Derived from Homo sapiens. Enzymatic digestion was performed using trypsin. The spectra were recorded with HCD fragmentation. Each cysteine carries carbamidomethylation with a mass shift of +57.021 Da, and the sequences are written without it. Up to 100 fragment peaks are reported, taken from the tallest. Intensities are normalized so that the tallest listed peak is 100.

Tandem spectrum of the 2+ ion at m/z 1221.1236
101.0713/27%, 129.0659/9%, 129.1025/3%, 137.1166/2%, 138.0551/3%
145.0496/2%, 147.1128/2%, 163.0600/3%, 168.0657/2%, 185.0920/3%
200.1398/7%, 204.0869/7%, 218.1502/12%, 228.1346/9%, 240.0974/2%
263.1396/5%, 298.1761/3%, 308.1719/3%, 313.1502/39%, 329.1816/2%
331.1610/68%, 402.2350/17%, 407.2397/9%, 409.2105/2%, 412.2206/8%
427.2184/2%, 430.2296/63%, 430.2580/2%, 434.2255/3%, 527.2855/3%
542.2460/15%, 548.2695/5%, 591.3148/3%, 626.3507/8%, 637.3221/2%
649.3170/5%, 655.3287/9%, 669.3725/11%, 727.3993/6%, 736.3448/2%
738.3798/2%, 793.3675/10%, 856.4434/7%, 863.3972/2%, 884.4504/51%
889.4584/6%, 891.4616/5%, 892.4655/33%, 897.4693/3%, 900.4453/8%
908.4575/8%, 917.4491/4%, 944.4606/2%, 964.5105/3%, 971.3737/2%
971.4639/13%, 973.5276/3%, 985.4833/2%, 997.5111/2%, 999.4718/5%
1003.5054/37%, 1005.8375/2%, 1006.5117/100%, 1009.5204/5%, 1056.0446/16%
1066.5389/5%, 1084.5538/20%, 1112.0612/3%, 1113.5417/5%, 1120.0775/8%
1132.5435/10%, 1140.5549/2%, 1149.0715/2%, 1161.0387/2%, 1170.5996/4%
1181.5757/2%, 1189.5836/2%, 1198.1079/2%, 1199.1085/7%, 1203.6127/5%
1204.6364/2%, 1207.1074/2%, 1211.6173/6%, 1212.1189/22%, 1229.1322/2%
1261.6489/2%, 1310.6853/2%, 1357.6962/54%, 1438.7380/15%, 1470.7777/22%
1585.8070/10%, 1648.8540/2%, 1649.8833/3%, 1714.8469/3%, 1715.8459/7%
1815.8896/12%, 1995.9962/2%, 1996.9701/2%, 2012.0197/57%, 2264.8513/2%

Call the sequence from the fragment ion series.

The uncharged mass of the precursor at m/z 1221.1236 (2+) is 2440.233 Da.

For the y series, read from the C-terminus and start from water plus a proton (19.018):
y1 147.1128: +128.0950 = K
y2 218.1502: +71.0374 = A
y4 434.2255: +216.0753 = tentatively D + T, or E + S, order unknown
y5 548.2695: +114.0440 = N
y6 649.3170: +101.0475 = T
y7 736.3448: +87.0278 = S
y8 793.3675: +57.0227 = G
y10 1003.5054: +210.1379 = tentatively L/I + P, order unknown
y11 1132.5435: +129.0381 = E
y13 1357.6962: +225.1527 = tentatively K + P, order unknown
y14 1470.7777: +113.0815 = L/I
y15 1585.8070: +115.0293 = D
y16 1714.8469: +129.0399 = E
y17 1815.8896: +101.0427 = T
y19 2012.0197: +196.1301 = tentatively P + V, order unknown
How far from the last y ion to MH+? 429.22 = an unread stretch

b ions read from the N-terminal end; the starting point is a proton (1.007):
b? 331.1610: +330.1537 = an unread stretch
b? 430.2296: +99.0686 = V
b? 527.2855: +97.0559 = P
b? 626.3507: +99.0652 = V
b? 727.3993: +101.0486 = T
b? 856.4434: +129.0441 = E
b? 971.4639: +115.0205 = D
b? 1084.5538: +113.0899 = L/I
b? 1438.7380: +354.1842 = an unread stretch

Together the steps give (330.1537 Da)VPVTEDL(225.1527 Da)E(210.1379 Da)GSTN(216.0753 Da)AK, with each open stretch written as its mass. I and L are not distinguished.

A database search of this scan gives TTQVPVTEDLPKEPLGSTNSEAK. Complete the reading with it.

- TTQ: calculated 330.154, observed 330.1537
- PK: calculated 225.148, observed 225.1527
- PL: calculated 210.137, observed 210.1379
- SE: calculated 216.075, observed 216.0753
Whole peptide: calculated 2440.233 Da, measured 2440.233.

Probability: 0.99
Fragment assignments: 101.0713: imm Q | 129.1025: y1-H2O | 147.1128: y1 | 185.0920: b2-H2O | 200.1398: y2-H2O | 218.1502: y2 | 228.1346: internal QV | 298.1761: internal PVT | 313.1502: b3-H2O | 329.1816: y3-H2O | 331.1610: b3 | 402.2350: a4 | 412.2206: b4-H2O | 427.2184: internal PVTE | 430.2296: b4 | 434.2255: y4 | 527.2855: b5 | 542.2460: internal PVTED | 548.2695: y5 | 626.3507: b6 | 649.3170: y6 | 655.3287: internal PVTEDL | 727.3993: b7 | 736.3448: y7 | 793.3675: y8 | 856.4434: b8 | 908.4575: y17++ | 971.4639: b9 | 997.5111: y19-H2O++ | 1003.5054: y10 | 1006.5117: y19++ | 1056.0446: y20++ | 1066.5389: b10-H2O | 1084.5538: b10 | 1120.0775: y21++ | 1132.5435: y11 | 1170.5996: y22++ | 1212.1189: prec-H2O++ | 1357.6962: y13 | 1438.7380: b13 | 1470.7777: y14 | 1585.8070: y15 | 1714.8469: y16 | 1815.8896: y17 | 2012.0197: y19